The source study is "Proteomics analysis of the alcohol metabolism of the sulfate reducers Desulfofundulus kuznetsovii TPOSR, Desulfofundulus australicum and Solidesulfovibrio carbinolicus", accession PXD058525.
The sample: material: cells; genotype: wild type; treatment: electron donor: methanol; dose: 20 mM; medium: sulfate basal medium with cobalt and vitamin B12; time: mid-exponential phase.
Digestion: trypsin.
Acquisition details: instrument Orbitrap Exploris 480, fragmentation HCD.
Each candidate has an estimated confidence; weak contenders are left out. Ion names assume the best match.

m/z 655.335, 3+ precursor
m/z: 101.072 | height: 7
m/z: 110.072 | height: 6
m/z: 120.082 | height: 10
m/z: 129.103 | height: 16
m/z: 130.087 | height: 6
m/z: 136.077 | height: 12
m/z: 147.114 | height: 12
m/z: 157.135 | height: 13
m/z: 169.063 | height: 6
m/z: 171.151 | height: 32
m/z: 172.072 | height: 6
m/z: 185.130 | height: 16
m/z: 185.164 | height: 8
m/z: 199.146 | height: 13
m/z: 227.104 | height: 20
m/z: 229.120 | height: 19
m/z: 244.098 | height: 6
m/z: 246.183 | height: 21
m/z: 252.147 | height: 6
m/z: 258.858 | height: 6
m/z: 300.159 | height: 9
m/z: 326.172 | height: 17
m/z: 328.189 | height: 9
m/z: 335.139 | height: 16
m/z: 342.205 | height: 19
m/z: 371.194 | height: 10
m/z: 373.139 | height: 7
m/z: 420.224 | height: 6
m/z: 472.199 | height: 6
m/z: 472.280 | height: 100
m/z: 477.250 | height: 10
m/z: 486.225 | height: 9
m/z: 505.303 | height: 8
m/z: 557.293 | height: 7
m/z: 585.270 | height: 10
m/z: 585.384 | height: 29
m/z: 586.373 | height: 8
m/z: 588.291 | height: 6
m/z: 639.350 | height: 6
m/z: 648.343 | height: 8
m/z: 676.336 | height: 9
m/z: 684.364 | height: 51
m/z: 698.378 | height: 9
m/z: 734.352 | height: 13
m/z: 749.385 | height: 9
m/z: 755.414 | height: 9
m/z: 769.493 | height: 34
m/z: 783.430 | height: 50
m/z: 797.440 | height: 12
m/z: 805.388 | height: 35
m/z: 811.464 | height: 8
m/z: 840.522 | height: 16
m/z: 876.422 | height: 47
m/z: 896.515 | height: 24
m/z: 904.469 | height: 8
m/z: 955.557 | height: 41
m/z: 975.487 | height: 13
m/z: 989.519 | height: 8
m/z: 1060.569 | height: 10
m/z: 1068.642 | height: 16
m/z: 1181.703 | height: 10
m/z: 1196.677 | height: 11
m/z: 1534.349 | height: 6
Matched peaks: y1 at 147.114, y3 at 420.224, y4 at 477.250, y6 at 734.352, y7 at 805.388, y8 at 876.422, y9 at 989.519, y10 at 1060.569, y11^2 at 588.291, b2 at 172.072, b3 at 335.139, b6 at 676.336, b9 at 975.487, y1-H2O at 129.103, y1-NH3 at 130.087, a6 at 648.343, internal-LDA at 300.159, internal-VLD at 328.189, internal-LEV at 342.205, internal-DAIA at 371.194, Q immonium at 101.072, Y immonium at 136.077
Proposed peptides:
- NGYLEVLDAIAAEQGSWK (99%)
Modifications: none
Molecular formula: C88H134N22O29
Theoretical neutral mass: 1962.9687 Da
Share of listed intensity explained: 29%
From protein: L-glutamate gamma-semialdehyde dehydrogenase (C3Y92_01280, A0A4V0YQD7)
Location: 163-180
Neutral mass: 1962.983 Da
Stretches of unproven order: N1-G2, L4-V6, E13-Q14, S16-W17